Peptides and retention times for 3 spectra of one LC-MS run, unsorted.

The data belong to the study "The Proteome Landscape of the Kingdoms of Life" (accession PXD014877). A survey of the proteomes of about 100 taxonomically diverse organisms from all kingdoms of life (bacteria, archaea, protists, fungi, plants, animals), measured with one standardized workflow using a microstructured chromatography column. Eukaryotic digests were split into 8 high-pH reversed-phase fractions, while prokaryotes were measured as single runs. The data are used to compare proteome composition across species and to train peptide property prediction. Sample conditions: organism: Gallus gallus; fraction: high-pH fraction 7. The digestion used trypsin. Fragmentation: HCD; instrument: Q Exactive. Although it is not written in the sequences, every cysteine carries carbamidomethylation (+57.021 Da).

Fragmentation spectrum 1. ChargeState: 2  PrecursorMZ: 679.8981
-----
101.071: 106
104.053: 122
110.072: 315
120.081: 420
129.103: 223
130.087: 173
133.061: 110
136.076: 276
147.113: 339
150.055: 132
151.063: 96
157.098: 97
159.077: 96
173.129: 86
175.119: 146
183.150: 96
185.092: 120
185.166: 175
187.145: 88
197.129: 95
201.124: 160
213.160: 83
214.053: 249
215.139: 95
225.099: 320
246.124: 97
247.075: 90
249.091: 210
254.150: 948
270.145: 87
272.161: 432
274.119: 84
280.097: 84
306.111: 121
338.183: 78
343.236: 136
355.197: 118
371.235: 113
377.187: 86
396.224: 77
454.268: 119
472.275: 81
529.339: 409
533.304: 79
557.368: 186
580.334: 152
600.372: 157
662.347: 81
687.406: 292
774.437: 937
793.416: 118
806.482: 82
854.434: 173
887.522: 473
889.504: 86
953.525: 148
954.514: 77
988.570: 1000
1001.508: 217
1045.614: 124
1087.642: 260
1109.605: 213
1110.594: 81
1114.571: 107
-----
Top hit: GTLVTLSSAPTAIK (prob. 0.99)
Assigned peaks: 147.113 y1+ | 529.339 y5+ | 600.372 y6+ | 687.406 y7+ | 774.437 y8+ | 887.522 y9+ | 988.570 y10+ | 1087.642 y11+ | 159.077 b2+ | 272.161 b3+ | 472.275 b5+ | 129.103 y1-H2O+ | 130.087 y1-NH3+ | 254.150 b3-H2O+ | 454.268 b5-H2O+ | 173.129 VT-CO internal | 185.166 LV-CO internal | 187.145 TL-CO internal | 197.129 TL-H2O internal | 201.124 VT internal | 213.160 LV internal | 215.139 TL internal | 270.145 APT internal
Recorded at 116.8 min

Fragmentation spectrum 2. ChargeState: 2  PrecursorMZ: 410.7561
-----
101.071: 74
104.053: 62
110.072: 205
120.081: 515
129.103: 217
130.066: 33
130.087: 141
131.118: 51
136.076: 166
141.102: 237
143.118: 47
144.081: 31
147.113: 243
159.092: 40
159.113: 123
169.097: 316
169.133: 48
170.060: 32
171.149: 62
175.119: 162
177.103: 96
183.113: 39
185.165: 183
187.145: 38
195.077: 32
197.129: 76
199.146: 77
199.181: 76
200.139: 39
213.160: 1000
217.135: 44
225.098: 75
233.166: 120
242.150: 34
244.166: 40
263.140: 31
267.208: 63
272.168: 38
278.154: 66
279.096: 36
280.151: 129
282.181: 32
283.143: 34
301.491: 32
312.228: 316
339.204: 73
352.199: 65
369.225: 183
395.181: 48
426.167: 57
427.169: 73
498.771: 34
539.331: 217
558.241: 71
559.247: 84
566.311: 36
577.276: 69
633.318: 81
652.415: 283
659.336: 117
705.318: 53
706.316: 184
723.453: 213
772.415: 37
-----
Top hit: PALGIPPR (prob. 0.99)
Assigned peaks: 175.119 y1+ | 369.225 y3+ | 539.331 y5+ | 652.415 y6+ | 723.453 y7+ | 169.097 b2+ | 282.181 b3+ | 339.204 b4+ | 352.199 y3-NH3+ | 141.102 a2+ | 242.150 ALG internal
Recorded at 78.4 min

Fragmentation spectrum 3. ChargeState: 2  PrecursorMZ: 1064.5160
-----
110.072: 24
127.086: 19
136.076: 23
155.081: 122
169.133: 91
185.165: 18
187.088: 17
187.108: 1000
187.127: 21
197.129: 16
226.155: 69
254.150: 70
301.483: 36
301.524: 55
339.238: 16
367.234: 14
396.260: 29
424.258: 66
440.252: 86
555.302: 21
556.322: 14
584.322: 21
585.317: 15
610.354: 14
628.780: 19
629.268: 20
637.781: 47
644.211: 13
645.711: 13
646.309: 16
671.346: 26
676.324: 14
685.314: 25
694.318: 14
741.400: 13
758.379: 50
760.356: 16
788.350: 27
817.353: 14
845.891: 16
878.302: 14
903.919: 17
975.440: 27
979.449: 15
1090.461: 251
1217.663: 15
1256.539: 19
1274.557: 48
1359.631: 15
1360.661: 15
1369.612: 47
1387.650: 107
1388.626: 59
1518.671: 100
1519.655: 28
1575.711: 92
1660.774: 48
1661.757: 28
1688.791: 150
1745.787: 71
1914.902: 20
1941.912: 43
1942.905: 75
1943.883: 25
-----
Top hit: IVAYHSSGCDPSIMGIGPVPA (prob. 0.99)
Assigned peaks: 187.108 y2+ | 440.252 y5+ | 610.354 y7+ | 741.400 y8+ | 584.322 b5+ | 671.346 b6+ | 758.379 b7+ | 975.440 b9+ | 1090.461 b10+ | 1274.557 b12+ | 637.781 b12++ | 1387.650 b13+ | 694.318 b13++ | 1518.671 b14+ | 1575.711 b15+ | 788.350 b15++ | 1688.791 b16+ | 1745.787 b17+ | 1941.912 b19+ | 1256.539 b12-H2O+ | 628.780 b12-H2O++ | 1369.612 b13-H2O+ | 685.314 b13-H2O++ | 185.165 a2+ | 556.322 a5+ | 1359.631 a13+ | 1660.774 a16+ | 127.086 GP-CO internal | 155.081 GP internal | 169.133 PV-CO internal | 197.129 PV internal | 254.150 GPV internal | 367.234 IGPV internal | 110.072 imm. H | 136.076 imm. Y | 1942.905 b19+ iso1
Recorded at 147.6 min